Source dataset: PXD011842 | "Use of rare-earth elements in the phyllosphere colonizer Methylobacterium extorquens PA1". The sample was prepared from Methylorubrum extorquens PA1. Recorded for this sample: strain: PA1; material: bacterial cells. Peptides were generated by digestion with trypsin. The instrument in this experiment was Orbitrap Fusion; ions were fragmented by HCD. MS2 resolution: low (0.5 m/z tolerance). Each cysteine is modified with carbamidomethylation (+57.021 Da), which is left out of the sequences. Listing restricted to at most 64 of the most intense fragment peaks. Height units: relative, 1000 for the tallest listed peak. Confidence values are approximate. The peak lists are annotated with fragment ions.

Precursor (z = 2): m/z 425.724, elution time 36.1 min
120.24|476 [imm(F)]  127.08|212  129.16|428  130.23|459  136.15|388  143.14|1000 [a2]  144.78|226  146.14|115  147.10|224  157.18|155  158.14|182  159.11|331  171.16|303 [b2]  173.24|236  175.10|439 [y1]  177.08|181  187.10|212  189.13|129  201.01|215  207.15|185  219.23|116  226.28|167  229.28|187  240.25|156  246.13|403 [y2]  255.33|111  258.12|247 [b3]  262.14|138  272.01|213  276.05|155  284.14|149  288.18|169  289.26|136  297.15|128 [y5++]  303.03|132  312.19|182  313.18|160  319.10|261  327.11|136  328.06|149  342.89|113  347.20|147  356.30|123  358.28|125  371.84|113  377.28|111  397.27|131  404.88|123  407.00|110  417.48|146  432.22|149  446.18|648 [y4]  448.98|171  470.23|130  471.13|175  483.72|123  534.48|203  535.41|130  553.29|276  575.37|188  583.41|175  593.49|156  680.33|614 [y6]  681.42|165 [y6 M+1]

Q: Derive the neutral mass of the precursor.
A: First m/z − 1.00728, then × 2: 849.433 Da.

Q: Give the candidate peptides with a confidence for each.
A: GLSFAEAR - very high